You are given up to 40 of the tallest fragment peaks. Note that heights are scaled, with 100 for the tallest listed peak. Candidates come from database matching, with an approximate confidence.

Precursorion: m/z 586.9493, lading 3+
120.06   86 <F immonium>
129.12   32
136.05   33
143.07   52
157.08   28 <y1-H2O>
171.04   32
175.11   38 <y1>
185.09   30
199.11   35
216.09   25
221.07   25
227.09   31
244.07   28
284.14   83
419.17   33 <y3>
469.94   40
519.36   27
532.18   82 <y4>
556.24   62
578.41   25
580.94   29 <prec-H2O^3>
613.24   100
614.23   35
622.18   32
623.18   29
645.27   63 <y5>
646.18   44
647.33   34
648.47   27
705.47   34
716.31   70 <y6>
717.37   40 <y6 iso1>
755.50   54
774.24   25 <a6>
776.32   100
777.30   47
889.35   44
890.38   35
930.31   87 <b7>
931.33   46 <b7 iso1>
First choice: (cam)-EFEHSDQIALLEDR - long shot, 20%; EFEH(cam)SDQIALLEDR - long shot, 15%; EFE(cam)HSDQIALLEDR - long shot, 15%; E(cam)FEHSDQIALLEDR - long shot, 10%
The site of the modification is ambiguous.
Neutral mass: 1757.826 Da

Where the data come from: Taxonomy: Exaiptasia diaphana. Conditions of this sample: material: host tissue fraction (symbionts removed). Enzyme used for proteolysis: trypsin. Fragmentation: HCD; instrument: Orbitrap Fusion Lumos. Fragment m/z values are accurate only to about 0.5.